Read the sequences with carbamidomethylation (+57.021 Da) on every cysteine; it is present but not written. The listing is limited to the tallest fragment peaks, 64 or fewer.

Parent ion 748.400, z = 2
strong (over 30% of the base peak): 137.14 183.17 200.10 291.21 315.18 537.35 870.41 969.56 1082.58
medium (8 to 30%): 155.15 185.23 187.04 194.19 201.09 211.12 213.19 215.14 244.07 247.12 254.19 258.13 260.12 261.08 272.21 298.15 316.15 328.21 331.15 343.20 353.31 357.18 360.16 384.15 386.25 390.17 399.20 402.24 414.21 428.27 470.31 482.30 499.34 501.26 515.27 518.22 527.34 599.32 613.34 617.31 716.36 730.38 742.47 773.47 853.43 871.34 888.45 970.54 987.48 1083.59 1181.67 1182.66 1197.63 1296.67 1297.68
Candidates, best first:
#1 AQDVLVQEMEVVK[+8.0142]: 99%
Modified residues: a heavy SILAC label on K13; Formula: C58[13C]6H110N14[15N]2O22S; Calculated mass: 1494.7843 Da; Explained intensity: 53%; Bond coverage: 11 of 12
Assignments: y1 (155.15) | y2 (254.19) | y3 (353.31) | y4 (482.30) | y5 (613.34) | y6 (742.47) | y7 (870.41) | y8 (969.56) | y9 (1082.58) | y10 (1181.67) | y11 (1296.67) | b2 (200.10) | b3 (315.18) | b4 (414.21) | b5 (527.34) | y1-H2O (137.14) | y7-NH3 (853.43) | b2-NH3 (183.17) | b3-NH3 (298.15) | a4 (386.25) | a5 (499.34) | y7+i (871.34) | y8+i (970.54) | y9+i (1083.59) | y10+i (1182.66) | y11+i (1297.68)

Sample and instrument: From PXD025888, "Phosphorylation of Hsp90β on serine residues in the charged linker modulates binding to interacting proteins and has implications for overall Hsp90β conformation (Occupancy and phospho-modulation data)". The sample was taken from Homo sapiens. Instrument of acquisition: Orbitrap Fusion. Low-resolution MS/MS; allow 0.5 m/z on fragment masses.